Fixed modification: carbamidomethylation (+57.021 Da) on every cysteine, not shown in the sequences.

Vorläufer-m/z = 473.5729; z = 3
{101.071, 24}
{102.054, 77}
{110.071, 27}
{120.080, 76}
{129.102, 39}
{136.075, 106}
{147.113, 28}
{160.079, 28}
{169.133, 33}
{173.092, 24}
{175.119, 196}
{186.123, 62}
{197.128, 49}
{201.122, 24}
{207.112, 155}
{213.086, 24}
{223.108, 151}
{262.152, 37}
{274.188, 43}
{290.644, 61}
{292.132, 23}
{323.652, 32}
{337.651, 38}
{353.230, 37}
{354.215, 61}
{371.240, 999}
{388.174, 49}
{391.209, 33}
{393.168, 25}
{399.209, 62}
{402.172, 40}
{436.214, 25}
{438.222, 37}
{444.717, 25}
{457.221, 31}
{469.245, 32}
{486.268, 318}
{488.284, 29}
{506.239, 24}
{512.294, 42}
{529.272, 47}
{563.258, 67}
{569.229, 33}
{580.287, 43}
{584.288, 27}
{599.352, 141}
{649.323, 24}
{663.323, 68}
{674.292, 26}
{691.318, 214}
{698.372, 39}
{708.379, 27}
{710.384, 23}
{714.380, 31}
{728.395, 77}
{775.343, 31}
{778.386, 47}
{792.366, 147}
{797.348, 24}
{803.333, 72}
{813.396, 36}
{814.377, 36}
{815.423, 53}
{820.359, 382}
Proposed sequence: SFRDGQEIDPVR - 99%
PTMs: none | Precursor error: +1.3 ppm | Explained intensity: 72% | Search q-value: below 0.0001 | Source protein: Citrate synthase (TGME49_268890, S8GIJ1) | Protein positions: 313-324 | Species: Toxoplasma gondii | Measured neutral mass: 1417.697 Da | Order not fixed by the main ion series: S1-R3
Marked peaks:
{101.071, 24} = Imm-Q
{102.054, 77} = Imm-E
{110.071, 27} = ?
{120.080, 76} = Imm-F
{129.102, 39} = ?
{136.075, 106} = ?
{147.113, 28} = ?
{160.079, 28} = ?
{169.133, 33} = int PV-CO
{173.092, 24} = ?
{175.119, 196} = y1+
{186.123, 62} = y3++
{197.128, 49} = int PV
{201.122, 24} = ?
{207.112, 155} = a2+
{213.086, 24} = int DP
{223.108, 151} = ?
{262.152, 37} = ?
{274.188, 43} = y2+
{290.644, 61} = ?
{292.132, 23} = ?
{323.652, 32} = ?
{337.651, 38} = b6-NH3++
{353.230, 37} = y3-H2O+
{354.215, 61} = y3-NH3+
{371.240, 999} = y3+
{388.174, 49} = ?
{391.209, 33} = b3+
{393.168, 25} = ?
{399.209, 62} = ?
{402.172, 40} = b7-NH3++
{436.214, 25} = ?
{438.222, 37} = ?
{444.717, 25} = ?
{457.221, 31} = ?
{469.245, 32} = y4-NH3+
{486.268, 318} = y4+
{488.284, 29} = ?
{506.239, 24} = b4+
{512.294, 42} = ?
{529.272, 47} = ?
{563.258, 67} = b5+
{569.229, 33} = ?
{580.287, 43} = ?
{584.288, 27} = y10-NH3++
{599.352, 141} = y5+
{649.323, 24} = ?
{663.323, 68} = a6+
{674.292, 26} = b6-NH3+
{691.318, 214} = b6+
{698.372, 39} = ?
{708.379, 27} = ?
{710.384, 23} = y6-H2O+
{714.380, 31} = ?
{728.395, 77} = y6+
{775.343, 31} = ?
{778.386, 47} = ?
{792.366, 147} = a7+
{797.348, 24} = ?
{803.333, 72} = b7-NH3+
{813.396, 36} = ?
{814.377, 36} = ?
{815.423, 53} = ?
{820.359, 382} = b7+

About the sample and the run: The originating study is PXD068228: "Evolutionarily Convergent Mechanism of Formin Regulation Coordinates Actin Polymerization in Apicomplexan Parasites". Source species: Toxoplasma gondii ME49. Conditions of this sample: strain: ME49; extract: in-gel tryptic digest. Proteins were cut into peptides with trypsin. Tandem mass spectra were obtained on Orbitrap Eclipse.